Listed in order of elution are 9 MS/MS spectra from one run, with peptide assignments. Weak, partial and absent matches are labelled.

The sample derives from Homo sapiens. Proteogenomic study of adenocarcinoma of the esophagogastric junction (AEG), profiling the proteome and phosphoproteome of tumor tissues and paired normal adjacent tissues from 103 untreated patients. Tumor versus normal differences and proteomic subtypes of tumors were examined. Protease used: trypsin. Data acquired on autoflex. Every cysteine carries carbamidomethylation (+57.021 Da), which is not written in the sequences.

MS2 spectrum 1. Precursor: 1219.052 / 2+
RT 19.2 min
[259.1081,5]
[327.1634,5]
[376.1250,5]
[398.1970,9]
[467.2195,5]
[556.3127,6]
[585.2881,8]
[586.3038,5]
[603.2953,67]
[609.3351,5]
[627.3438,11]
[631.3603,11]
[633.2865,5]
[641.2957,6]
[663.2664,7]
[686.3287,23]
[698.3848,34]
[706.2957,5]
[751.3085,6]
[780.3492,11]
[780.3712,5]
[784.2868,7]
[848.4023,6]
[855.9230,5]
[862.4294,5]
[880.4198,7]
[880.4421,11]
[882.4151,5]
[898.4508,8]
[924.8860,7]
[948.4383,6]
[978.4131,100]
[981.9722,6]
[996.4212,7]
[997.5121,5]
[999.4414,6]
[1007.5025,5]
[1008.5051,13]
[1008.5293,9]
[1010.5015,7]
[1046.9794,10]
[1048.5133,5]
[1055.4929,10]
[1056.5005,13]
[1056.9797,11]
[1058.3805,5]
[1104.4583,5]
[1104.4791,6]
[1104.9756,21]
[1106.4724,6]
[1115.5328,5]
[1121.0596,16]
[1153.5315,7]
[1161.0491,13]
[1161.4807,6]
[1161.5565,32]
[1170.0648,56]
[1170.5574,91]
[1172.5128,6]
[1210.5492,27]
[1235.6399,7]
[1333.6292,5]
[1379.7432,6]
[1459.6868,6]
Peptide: TKPTQAAGPSS(+79.97)PQKPPT(+79.97)PEETK
How sure: possible
Alternatives: TKPTQAAGPS(+79.97)SPQKPPT(+79.97)PEETK (unlikely)
Localization is not certain.
Peak assignments under the best match: y8+ 978.4131; parent-H3PO4++ iso1 1170.5574; y5+ 603.2953; parent-H3PO4++ 1170.0648; b7+ 698.3848; y6-H3PO4+ 686.3287; b11-H3PO4+ 1008.5051; b6+ 627.3438; y8-H3PO4+ 880.4421; y20-H3PO4++ 1055.4929; y9-H3PO4+ 1008.5293; y5-H2O+ 585.2881; y18-H2O++ 996.4212; b14+ 1459.6868; y20++ 1104.4791; b11+ 1106.4724; b19-H3PO4++ 981.9722; internal PTQ 327.1634; b6-H2O+ 609.3351; internal PPT(+79.97) 376.1250

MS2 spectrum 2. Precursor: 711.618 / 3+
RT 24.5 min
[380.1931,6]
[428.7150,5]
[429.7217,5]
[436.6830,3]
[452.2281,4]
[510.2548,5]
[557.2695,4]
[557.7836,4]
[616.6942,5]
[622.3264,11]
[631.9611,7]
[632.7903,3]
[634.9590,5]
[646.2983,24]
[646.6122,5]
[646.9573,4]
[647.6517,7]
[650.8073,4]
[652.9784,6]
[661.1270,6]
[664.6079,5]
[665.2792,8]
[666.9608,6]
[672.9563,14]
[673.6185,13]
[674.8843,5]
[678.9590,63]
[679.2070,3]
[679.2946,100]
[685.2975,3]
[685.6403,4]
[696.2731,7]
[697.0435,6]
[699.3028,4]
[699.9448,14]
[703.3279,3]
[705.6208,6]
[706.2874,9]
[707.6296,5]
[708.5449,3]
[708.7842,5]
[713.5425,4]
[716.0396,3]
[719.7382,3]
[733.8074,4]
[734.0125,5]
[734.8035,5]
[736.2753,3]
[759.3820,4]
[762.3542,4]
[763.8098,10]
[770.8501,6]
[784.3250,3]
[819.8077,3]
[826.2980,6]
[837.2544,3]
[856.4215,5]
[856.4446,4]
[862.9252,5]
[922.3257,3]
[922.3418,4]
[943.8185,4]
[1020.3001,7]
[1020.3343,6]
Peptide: GRNS(+79.97)ATS(+79.97)ADEQPHIGNYR
How sure: likely
Alternatives: GRNS(+79.97)AT(+79.97)SADEQPHIGNYR (unlikely)
Localization is not certain.
Peak assignments under the best match: parent-H3PO4+++ iso1 679.2946; parent-H3PO4+++ 678.9590; y5+ 622.3264; b14-H3PO4++ 763.8098; b9+ 1020.3343; y6++ 380.1931; parent-H2O+++ 705.6208; y14-H3PO4++ 770.8501; y7++ 428.7150; y7+ 856.4446; y6+ 759.3820; b9-H3PO4+ 922.3418; y12++ 733.8074; y9++ 557.2695; y3+ 452.2281; y13++ 784.3250; b7-H3PO4+ 736.2753

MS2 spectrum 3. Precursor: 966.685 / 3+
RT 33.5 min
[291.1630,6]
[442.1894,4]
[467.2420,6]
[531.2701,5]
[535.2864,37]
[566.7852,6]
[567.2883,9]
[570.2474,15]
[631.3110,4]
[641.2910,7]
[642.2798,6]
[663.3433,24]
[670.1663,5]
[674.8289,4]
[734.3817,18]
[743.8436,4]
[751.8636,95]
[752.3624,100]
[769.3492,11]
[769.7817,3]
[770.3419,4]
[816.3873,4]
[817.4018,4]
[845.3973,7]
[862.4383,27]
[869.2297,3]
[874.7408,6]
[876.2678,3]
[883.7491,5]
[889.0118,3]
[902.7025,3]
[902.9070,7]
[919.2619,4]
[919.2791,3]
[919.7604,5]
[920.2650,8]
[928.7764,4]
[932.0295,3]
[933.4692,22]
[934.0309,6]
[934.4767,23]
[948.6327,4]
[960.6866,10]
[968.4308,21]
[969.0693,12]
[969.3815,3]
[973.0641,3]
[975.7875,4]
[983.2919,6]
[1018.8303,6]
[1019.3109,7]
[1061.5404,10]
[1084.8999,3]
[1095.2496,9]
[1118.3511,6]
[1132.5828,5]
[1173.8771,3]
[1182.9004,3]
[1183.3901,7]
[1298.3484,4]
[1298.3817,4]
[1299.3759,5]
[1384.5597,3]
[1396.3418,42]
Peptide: S(+79.97)GDSDQT(+79.97)DEDGEPGSEAQAQAQPFGSK
How sure: possible
Alternatives: SGDS(+79.97)DQT(+79.97)DEDGEPGSEAQAQAQPFGSK (unlikely); S(+79.97)GDS(+79.97)DQTDEDGEPGSEAQAQAQPFGSK (unlikely)
Localization is not certain.
Peak assignments under the best match: y15++ iso1 752.3624; y15++ 751.8636; b12+ 1396.3418; y5+ 535.2864; y8+ 862.4383; y6+ 663.3433; y9+ iso1 934.4767; y9+ 933.4692; y7+ 734.3817; internal PGSEAQ 570.2474; y10+ 1061.5404; parent-H2O+++ 960.6866; y11++ iso1 567.2883; b9+ 1095.2496; y11++ 566.7852; parent-H3PO4+++ 934.0309; y9++ 467.2420; y3+ 291.1630; b6+ 670.1663; b12-H3PO4+ iso1 1299.3759; y10++ 531.2701; y11+ 1132.5828; b12-H3PO4+ 1298.3817; y12++ 631.3110; y13++ 674.8289; y16++ 816.3873; internal PGSEA 442.1894

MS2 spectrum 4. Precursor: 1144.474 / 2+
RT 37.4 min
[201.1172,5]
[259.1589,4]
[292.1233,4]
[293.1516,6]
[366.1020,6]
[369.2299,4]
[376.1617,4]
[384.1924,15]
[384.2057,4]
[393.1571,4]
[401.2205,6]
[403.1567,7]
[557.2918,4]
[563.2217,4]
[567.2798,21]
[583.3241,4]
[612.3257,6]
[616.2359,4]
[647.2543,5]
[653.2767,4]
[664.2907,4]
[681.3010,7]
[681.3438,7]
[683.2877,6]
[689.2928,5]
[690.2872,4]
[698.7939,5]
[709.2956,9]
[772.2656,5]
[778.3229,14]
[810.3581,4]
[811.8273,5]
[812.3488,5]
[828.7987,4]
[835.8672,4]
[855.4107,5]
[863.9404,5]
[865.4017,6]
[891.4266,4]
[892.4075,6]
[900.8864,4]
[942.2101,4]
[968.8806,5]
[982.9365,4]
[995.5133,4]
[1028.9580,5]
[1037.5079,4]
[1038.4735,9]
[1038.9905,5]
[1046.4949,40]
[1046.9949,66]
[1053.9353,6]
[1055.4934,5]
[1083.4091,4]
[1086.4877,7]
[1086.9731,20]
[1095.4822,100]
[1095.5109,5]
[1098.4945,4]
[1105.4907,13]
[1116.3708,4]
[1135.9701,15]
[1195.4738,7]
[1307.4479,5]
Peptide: RTGS(+79.97)NIS(+79.97)GASSDISLDEQYK
How sure: possible
Alternatives: RTGS(+79.97)NISGAS(+79.97)SDISLDEQYK (unlikely); RTGS(+79.97)NISGASS(+79.97)DISLDEQYK (unlikely); RT(+79.97)GSNIS(+79.97)GASSDISLDEQYK (unlikely)
Localization is not certain.
Peak assignments under the best match: parent-H3PO4++ 1095.4822; y4+ 567.2798; parent-NH3++ 1135.9701; b4-H3PO4+ 384.1924; b7-H3PO4+ 778.3229; b6+ 709.2956; b12-H3PO4+ 1195.4738; y2-NH3+ 293.1516; y7-NH3+ 865.4017; b16-H3PO4++ 812.3488; y5-H2O+ 664.2907; y8+ 995.5133

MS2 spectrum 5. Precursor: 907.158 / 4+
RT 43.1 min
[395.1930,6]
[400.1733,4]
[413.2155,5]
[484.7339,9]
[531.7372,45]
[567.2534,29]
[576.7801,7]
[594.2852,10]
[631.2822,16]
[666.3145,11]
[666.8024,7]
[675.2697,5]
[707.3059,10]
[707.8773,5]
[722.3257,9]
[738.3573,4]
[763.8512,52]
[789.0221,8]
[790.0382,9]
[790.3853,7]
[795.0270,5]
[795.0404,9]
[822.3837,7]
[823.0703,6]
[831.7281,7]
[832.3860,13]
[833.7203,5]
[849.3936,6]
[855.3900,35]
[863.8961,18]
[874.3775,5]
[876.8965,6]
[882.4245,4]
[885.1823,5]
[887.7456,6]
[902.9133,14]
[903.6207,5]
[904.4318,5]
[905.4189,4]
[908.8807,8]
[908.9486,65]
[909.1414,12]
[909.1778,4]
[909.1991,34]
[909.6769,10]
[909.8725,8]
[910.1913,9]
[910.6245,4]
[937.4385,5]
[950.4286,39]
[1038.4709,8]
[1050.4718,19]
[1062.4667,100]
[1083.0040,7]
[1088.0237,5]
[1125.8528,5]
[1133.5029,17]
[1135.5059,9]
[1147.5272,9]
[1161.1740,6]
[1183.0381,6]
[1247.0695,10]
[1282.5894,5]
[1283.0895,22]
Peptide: SLHTAS(+79.97)PSHSTQVLPEFPPAEAQAPDQTDSSGQK
How sure: possible
Alternatives: S(+79.97)LHTASPSHSTQVLPEFPPAEAQAPDQTDSSGQK (unlikely); SLHT(+79.97)ASPSHSTQVLPEFPPAEAQAPDQTDSSGQK (unlikely); SLHTASPS(+79.97)HSTQVLPEFPPAEAQAPDQTDSSGQK (unlikely)
Localization is not certain.
Peak assignments under the best match: y10+ 1062.4667; b14++ 763.8512; y10++ 531.7372; b17++ 950.4286; b24+++ 855.3900; y11++ 567.2534; y20++ 1050.4718; y17++ 863.8961; y11+ 1133.5029; y12++ 631.2822; parent-NH3++++ 902.9133; y8-H2O+ 832.3860; b18+++ 666.3145; b13++ 707.3059; b23++ 1247.0695; internal PPAEAQ 594.2852; y7+ 722.3257; b21++ 1147.5272; b22+++ 789.0221; b19-H2O++ 1038.4709; y13++ 666.8024; b23+++ 831.7281; b20++ 1083.0040; b16++ 876.8965; internal PPAE 395.1930; b22++ 1183.0381; b25+++ 887.7456; y18++ 937.4385; b24++ 1282.5894; internal FPPA 413.2155

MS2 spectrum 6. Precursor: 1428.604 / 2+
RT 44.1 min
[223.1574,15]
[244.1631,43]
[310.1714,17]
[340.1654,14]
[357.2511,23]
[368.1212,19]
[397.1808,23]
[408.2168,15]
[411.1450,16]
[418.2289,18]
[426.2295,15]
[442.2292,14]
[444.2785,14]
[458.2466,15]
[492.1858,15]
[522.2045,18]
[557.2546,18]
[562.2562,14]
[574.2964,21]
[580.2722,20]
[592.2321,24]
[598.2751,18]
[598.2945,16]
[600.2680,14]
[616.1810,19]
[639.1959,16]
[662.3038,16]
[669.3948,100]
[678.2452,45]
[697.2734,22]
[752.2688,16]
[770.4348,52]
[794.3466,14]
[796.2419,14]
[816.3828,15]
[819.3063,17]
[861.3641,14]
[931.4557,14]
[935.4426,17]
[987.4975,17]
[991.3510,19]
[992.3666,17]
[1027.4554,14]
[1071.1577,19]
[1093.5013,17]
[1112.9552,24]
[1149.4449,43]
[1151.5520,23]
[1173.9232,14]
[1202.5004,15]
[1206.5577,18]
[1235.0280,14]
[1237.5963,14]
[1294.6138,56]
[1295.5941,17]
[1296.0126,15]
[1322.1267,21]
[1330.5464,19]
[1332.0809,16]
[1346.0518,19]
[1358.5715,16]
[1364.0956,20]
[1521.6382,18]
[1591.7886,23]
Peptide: T(+79.97)ASISSS(+79.97)PSEGTPTVGSYGCTPQSLPK
How sure: unlikely
Alternatives: T(+79.97)ASISSSPSEGT(+79.97)PTVGSYGCTPQSLPK (unlikely); TAS(+79.97)ISSSPSEGT(+79.97)PTVGSYGCTPQSLPK (unlikely); TASIS(+79.97)SSPSEGT(+79.97)PTVGSYGCTPQSLPK (unlikely)
Localization is not certain.
Peak assignments under the best match: y6+ 669.3948; y12+ 1294.6138; y7+ 770.4348; y2+ 244.1631; y3+ 357.2511; y15+ 1591.7886; b5-H2O+ 522.2045; b16-H3PO4+ 1521.6382; y9+ 987.4975; y23++ 1202.5004; y4+ 444.2785; b5-H3PO4+ 442.2292; y11+ 1237.5963

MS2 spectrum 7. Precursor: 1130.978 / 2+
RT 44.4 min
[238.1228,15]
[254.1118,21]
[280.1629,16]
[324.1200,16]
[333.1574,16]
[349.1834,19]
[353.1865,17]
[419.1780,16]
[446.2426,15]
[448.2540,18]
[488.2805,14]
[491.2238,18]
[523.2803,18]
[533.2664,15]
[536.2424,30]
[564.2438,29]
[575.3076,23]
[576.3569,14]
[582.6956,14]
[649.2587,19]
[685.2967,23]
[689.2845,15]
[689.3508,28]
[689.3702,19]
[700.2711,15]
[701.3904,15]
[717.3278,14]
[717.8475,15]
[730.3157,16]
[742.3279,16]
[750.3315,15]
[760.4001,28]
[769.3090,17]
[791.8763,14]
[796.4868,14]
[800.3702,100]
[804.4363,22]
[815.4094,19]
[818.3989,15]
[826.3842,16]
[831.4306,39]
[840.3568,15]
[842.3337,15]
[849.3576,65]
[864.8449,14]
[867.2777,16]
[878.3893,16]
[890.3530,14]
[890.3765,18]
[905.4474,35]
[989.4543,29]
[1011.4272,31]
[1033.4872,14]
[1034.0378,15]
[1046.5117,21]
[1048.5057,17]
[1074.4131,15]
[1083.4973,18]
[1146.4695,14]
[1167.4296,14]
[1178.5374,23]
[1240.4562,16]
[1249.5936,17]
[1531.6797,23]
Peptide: VSS(+79.97)PLPS(+79.97)PSAMTDAANSQAAAK
How sure: likely
Alternatives: VS(+79.97)SPLPS(+79.97)PSAMTDAANSQAAAK (unlikely)
Localization is not certain.
Peak assignments under the best match: y17-H3PO4++ 800.3702; y17++ 849.3576; y9+ 831.4306; y19-H3PO4++ 905.4474; a5+ 536.2424; b5+ 564.2438; y7+ 689.3508; y8+ 760.4001; y12+ 1178.5374; y6+ 575.3076; y13+ 1249.5936; b4-H3PO4+ 353.1865; b7-H3PO4+ 730.3157; y17-H2O++ 840.3568; y15++ 717.3278; y5+ 488.2805

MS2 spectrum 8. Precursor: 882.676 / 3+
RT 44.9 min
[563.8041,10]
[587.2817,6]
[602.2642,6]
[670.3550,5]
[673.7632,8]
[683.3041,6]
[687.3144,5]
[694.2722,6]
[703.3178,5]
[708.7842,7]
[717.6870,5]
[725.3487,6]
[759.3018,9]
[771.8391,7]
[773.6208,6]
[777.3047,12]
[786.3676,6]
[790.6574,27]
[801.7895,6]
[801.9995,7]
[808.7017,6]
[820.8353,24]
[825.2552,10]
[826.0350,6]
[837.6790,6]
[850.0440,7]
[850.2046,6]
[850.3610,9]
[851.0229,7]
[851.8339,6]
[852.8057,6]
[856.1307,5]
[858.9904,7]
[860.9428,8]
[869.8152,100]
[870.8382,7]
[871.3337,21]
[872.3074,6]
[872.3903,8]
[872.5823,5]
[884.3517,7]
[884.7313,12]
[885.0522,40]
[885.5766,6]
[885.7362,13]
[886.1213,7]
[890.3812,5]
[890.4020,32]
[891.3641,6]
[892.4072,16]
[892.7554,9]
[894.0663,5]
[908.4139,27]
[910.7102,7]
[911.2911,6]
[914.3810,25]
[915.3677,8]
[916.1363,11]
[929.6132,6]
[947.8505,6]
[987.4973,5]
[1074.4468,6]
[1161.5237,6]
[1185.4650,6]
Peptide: EWYQSTIPQS(+79.97)PS(+79.97)PAPDDPEEGR
How sure: possible
Peak assignments: y15++ 869.8152; b7-H2O+ 890.4020; b7+ 908.4139; y8+ 914.3810; y15-H3PO4++ 820.8353; b6-H2O+ 777.3047; y12++ 673.7632; b5+ 694.2722; y5+ 587.2817

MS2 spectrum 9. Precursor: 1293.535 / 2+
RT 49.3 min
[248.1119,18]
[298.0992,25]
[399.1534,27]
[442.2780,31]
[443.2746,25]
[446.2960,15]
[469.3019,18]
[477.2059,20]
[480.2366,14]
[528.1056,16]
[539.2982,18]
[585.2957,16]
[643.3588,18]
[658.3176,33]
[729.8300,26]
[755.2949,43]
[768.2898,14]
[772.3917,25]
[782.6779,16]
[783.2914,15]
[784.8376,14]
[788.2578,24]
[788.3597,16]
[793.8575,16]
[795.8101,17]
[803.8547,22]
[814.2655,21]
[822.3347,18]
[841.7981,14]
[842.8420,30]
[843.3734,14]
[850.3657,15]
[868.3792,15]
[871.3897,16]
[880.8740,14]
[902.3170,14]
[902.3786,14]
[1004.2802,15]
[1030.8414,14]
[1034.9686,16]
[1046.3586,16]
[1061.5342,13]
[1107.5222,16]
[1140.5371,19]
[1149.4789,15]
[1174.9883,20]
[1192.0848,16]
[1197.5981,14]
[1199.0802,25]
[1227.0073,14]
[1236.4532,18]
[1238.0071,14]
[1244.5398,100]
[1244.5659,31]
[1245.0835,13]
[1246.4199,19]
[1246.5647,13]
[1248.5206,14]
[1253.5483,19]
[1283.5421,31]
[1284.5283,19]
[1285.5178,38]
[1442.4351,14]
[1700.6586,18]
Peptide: (-17.03)-QFSIQAEDERES(+79.97)TDDESNPLGR
How sure: possible
Alternatives: (-17.03)-QFSIQAEDEREST(+79.97)DDESNPLGR (unlikely)
Localization is not certain.
Peak assignments under the best match: parent-H3PO4++ 1244.5398; b6+ 658.3176; y4+ 442.2780; y14++ 842.8420; y7+ 772.3917; parent-H2O++ 1284.5283; y6+ 643.3588; y5-NH3+ 539.2982; y14-H3PO4++ 793.8575; b8+ 902.3786; y21++ 1238.0071; b14-NH3++ 841.7981